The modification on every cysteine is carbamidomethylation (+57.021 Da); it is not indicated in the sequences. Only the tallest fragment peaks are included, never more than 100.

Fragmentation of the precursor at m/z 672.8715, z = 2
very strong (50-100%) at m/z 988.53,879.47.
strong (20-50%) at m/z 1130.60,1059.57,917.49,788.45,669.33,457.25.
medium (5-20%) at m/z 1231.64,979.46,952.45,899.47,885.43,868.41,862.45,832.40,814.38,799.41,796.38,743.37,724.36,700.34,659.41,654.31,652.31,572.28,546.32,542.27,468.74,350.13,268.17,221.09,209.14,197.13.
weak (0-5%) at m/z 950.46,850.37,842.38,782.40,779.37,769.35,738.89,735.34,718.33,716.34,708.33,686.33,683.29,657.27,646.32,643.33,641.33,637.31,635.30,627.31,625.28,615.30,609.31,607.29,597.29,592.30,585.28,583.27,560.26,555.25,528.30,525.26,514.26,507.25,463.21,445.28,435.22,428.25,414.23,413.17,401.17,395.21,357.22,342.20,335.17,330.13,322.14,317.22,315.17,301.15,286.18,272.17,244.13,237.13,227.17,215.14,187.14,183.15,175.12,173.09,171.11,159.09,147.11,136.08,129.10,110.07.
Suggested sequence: LTAAAEELTQAVK (confident, 99%)
PTMs: none
Molecular formula: C58H101N15O21
Theoretical neutral mass: 1343.7296 Da
From protein: MICOS complex subunit MIC60 (PPAR00522_LOCUS10287, A0A6U0VF67)
Residues: 366-378
Fragment ions: 129.10 (y1-H2O), 147.11 (y1), 187.14 (a2), 197.13 (b2-H2O), 215.14 (b2), 244.13 (internal TAA), 268.17 (b3-H2O), 286.18 (b3), 301.15 (internal TQA), 315.17 (internal TAAA), 317.22 (y3), 330.13 (internal AEE), 357.22 (b4), 401.17 (internal AAEE), 414.23 (internal LTQA), 428.25 (b5), 445.28 (y4), 546.32 (y5), 659.41 (y6), 686.33 (b7), 788.45 (y7), 799.41 (b8), 899.47 (y8-H2O), 917.49 (y8), 988.53 (y9), 1059.57 (y10), 1130.60 (y11), 1231.64 (y12)

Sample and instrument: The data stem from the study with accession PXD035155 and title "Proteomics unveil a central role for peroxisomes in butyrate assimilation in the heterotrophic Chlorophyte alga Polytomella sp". Source organism: Polytomella sp. SAG 198.80. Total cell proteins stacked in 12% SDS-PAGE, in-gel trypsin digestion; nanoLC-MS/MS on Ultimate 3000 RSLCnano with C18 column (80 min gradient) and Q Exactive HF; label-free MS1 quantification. Protease for the digest: trypsin. Recorded on Q Exactive HF.